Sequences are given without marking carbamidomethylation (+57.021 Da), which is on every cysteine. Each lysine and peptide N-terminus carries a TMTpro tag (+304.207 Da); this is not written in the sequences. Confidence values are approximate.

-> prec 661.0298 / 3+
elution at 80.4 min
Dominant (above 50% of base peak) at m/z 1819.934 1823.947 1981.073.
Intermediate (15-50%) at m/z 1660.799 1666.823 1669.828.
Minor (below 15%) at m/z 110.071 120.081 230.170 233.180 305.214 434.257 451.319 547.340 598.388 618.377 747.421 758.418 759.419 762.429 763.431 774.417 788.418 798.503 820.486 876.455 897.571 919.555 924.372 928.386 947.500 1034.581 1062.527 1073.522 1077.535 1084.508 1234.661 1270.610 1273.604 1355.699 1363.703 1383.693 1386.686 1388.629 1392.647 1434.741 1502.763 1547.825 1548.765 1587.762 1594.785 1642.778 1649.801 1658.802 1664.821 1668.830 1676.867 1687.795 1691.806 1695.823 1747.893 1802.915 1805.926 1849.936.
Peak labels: 451.32 = y1; 598.39 = y2; 798.50 = y4; 897.57 = y5; 1034.58 = y6; 1234.66 = y8; 1363.70 = y9; 1434.74 = y10; 1547.83 = y11; 774.42 = y11^2; 434.26 = b1; 547.34 = b2; 618.38 = b3; 747.42 = b4; 947.50 = b6; 1084.51 = b7; 1270.61 = b9; 1383.69 = b10; 1355.70 = a10; 1981.07 = prec; 120.08 = Imm-F; 305.21 = cleaved tag
Hits:
  ELAEAEDVSIFK plus a sodium ion in place of a proton (+21.982 Da), site not determined (0.40)
  none of these (0.60)
Measured neutral mass: 1980.068 Da

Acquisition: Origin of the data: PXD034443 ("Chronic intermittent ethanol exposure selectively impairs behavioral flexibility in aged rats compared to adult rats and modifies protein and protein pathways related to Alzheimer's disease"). The analysed material came from Rattus norvegicus. Sample details: material: hippocampus; time: aged (70 weeks old at start); tmt mix: ethanol gavage and water gavage rats; fraction: 18. Proteins were digested with trypsin. The experiment used Q Exactive HF as its mass spectrometer.